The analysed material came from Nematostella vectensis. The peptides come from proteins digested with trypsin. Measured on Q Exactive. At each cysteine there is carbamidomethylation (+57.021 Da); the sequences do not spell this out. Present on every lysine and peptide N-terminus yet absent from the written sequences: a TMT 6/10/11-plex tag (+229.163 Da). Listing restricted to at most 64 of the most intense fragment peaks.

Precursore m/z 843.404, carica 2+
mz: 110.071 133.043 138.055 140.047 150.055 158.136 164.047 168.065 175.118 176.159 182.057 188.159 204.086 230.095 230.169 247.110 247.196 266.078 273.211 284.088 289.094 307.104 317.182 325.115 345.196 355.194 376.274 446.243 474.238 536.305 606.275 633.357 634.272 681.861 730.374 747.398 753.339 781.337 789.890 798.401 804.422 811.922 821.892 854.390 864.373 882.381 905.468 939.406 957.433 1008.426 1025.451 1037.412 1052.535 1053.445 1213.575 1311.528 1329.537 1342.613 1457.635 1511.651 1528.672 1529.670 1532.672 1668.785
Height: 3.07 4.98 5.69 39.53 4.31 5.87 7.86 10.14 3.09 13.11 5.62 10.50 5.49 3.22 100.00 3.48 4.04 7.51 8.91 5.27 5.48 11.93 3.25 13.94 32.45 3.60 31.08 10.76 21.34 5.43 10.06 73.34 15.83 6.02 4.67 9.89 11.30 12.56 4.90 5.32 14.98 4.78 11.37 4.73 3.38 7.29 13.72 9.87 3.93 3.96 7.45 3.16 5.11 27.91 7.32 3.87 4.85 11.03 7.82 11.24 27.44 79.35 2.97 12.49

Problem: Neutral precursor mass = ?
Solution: The neutral mass is 1684.793 Da, from (m/z − 1.00728) × 2.

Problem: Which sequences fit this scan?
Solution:
#1 DECFTGNPCK, 0.99

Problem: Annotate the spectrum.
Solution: 230.169 (cleaved tag); 633.357 (y3); 345.196 (b1); 376.274 (y1); 1053.445 (b7); 474.238 (b2); 634.272 (b3); 804.422 (y5); 905.468 (y6); 781.337 (b4); 753.339 (a4); 446.243 (a2); 606.275 (a3); 747.398 (y4); 939.406 (b6); 1025.451 (a7); 882.381 (b5); 536.305 (y2); 1052.535 (y7); 133.043 (Imm-C(cam)); 854.390 (a5); 730.374 (y4-NH3); 864.373 (b5-H2O)

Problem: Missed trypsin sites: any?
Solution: None.